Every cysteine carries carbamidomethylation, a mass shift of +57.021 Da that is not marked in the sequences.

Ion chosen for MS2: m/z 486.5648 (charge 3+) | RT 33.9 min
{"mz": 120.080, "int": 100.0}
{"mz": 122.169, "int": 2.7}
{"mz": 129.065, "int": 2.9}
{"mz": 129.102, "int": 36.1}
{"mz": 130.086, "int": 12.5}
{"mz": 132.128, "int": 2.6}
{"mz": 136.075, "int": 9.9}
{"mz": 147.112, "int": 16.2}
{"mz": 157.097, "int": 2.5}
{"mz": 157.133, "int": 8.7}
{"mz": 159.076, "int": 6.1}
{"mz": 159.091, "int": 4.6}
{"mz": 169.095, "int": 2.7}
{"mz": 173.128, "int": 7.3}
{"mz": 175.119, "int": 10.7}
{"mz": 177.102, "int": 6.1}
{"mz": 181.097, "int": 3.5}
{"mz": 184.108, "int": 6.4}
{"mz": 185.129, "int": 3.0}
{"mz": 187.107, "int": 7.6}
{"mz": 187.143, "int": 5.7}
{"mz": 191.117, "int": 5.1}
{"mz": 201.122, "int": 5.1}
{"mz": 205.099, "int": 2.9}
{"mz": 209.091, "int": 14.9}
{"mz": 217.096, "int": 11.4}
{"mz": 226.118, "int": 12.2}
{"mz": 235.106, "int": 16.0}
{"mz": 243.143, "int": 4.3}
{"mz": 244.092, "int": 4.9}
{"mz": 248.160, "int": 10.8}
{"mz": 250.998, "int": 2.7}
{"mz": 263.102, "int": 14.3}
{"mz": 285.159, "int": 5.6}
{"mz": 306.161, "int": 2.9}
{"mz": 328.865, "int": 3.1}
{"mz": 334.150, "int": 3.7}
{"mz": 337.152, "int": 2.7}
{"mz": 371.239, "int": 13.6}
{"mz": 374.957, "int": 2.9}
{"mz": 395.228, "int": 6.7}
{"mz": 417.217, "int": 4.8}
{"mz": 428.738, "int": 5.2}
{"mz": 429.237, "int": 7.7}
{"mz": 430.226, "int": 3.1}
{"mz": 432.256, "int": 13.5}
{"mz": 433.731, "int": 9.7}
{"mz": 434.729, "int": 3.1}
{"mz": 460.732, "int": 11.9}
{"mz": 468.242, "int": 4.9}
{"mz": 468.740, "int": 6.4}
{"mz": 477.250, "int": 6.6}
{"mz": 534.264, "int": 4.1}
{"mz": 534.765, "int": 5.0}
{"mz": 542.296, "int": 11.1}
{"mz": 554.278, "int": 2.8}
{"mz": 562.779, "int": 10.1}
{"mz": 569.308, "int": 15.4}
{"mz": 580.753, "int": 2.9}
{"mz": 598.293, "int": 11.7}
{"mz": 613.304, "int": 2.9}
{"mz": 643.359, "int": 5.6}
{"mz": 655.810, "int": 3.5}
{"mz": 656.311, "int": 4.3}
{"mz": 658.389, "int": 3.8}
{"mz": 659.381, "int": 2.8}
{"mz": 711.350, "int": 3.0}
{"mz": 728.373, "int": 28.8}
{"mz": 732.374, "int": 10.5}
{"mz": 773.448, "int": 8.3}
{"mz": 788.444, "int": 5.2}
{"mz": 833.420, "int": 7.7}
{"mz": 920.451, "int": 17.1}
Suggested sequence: FDAGFSTYHGLSR
Reliability: 0.99
Elemental formula: C66H92N18O20
Calculated monoisotopic mass: 1456.6735 Da
Cleavages seen: 10 of 12
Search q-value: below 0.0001
Protein: RING-type domain-containing protein (CELE_T05A12.4, H2L0J8)
Protein positions: 1195-1207
Protein's organism: Caenorhabditis elegans
Peaks accounted for:
mz,ion
120.080,immonium F
129.065,internal AG
136.075,immonium Y
173.128,internal LS-CO
175.119,y1
201.122,internal LS
235.106,a2
244.092,internal DAG
263.102,b2
285.159,y5^2
417.217,y7^2
432.256,y4
460.732,y8^2
534.264,y9^2
534.765,y9^2+i
562.779,y10^2
569.308,y5
598.293,y11^2
655.810,y12^2
656.311,y12^2+i
732.374,y6
833.420,y7
920.451,y8

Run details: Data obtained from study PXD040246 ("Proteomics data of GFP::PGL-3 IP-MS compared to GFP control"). Taxon: Caenorhabditis elegans. Sample details: material: embryos; treatment: heat stress (26 °C); extract: GFP-Trap immunoprecipitation. Proteins were proteolysed with trypsin. The fragmentation method was HCD, and the measurements were made on Orbitrap Exploris 480.